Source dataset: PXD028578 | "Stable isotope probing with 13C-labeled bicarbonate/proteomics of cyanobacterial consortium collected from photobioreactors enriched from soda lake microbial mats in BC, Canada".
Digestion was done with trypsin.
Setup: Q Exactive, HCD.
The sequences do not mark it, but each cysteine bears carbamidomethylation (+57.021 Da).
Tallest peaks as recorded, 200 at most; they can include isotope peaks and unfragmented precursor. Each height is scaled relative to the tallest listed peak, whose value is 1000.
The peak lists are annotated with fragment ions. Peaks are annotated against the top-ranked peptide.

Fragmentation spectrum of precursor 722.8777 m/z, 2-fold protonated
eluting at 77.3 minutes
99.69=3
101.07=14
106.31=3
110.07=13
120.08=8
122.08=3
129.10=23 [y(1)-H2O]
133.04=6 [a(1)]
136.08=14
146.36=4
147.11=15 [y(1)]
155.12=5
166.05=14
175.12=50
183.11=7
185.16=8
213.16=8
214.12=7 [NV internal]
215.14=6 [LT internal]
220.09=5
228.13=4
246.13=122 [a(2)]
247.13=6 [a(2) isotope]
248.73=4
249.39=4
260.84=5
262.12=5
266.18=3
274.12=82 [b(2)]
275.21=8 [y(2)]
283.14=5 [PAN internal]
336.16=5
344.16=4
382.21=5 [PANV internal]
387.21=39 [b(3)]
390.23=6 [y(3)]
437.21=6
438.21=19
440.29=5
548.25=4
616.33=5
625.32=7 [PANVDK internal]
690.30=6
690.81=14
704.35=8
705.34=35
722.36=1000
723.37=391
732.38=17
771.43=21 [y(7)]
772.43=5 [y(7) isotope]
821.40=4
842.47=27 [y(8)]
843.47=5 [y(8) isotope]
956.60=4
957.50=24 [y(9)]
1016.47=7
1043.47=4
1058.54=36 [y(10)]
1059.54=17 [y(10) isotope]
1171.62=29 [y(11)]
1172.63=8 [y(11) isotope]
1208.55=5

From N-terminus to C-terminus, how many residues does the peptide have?
It has 13 residues.

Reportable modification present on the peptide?
The answer is no.

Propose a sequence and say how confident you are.
CLLTDAPANVDKK
Chance of being right: 0.99

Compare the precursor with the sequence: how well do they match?
A theoretical m/z of 722.8769 puts the error at +1.2 ppm.

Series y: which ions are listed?
y1, y2, y3, y7, y8, y9, y10 and y11.